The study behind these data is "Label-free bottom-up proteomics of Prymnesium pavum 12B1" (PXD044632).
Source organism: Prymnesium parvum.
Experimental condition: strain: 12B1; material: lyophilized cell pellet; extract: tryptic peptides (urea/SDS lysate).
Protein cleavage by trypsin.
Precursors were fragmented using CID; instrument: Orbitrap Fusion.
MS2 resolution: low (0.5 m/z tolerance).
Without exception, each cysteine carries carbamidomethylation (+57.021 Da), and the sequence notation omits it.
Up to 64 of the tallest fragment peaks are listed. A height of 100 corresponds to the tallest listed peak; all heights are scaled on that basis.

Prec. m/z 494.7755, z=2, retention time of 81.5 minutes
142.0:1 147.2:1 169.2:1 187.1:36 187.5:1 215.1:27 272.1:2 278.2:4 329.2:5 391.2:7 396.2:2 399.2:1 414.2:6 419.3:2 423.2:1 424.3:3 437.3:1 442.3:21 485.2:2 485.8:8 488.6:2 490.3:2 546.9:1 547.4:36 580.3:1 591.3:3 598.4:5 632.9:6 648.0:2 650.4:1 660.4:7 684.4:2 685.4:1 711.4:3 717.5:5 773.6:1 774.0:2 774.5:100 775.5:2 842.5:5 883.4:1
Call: DVGGIGVLMK (99%)
Modified residues: none; Elemental formula: C43H77N11O13S; Calculated mass: 987.5423 Da; Share of listed intensity explained: 88%; Bond coverage: 8 of 9; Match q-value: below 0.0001; Protein match: SAM domain-containing protein (AB1Y20_010210, A0AB34K6Q6); Position in protein: 342-351; Species: Prymnesium parvum; Neutral mass: 987.536 Da; Order taken from the database: D1-V2
Annotation: 278.2: y2; 391.2: y3; 490.3: y4; 547.4: y5; 660.4: y6; 717.5: y7; 774.5: y8; 215.1: b2; 272.1: b3; 329.2: b4; 442.3: b5; 598.4: b7; 711.4: b8; 842.5: b9; 424.3: b5-18; 187.1: a2; 414.2: a5; 485.8: precursor-18^2; 775.5: y8+i